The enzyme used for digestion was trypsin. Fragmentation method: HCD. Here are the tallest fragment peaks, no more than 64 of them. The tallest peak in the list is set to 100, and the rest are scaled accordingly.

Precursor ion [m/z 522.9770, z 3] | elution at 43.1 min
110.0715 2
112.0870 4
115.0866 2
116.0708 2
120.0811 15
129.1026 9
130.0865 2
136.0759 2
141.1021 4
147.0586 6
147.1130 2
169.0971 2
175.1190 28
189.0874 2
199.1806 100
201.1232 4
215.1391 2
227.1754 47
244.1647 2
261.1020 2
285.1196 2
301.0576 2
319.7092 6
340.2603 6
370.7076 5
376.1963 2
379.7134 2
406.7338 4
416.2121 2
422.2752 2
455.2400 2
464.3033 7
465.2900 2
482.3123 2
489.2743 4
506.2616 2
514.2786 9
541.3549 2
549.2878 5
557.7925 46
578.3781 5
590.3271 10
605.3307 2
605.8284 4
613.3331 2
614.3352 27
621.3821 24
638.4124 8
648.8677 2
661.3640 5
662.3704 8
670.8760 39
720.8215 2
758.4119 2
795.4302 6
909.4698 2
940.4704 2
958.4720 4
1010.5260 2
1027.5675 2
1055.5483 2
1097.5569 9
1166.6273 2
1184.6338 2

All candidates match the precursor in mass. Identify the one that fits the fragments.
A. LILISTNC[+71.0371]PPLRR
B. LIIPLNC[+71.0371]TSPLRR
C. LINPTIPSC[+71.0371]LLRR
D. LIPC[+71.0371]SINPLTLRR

Answer: A (LILISTNC[+71.0371]PPLRR). Matching b and y ions: 11 for A, 6 for B, 4 for C and 4 for D.

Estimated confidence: probable, 90%
Ion assignments:
112.0870 → imm. R-NH3
175.1190 → y1
189.0874 → internal ST
199.1806 → a2
201.1232 → internal IS
227.1754 → b2
319.7092 → y5++
340.2603 → b3
406.7338 → y6++
416.2121 → internal ISTN
455.2400 → y7-NH3++
514.2786 → y8++
541.3549 → y4
557.7925 → y9++
605.3307 → y10-H2O++
605.8284 → y10-NH3++
614.3352 → y10++
621.3821 → y5-NH3
638.4124 → y5
662.3704 → y11-NH3++
670.8760 → y11++
795.4302 → y6-NH3
909.4698 → y7-NH3
1010.5260 → y8-NH3
1097.5569 → y9-NH3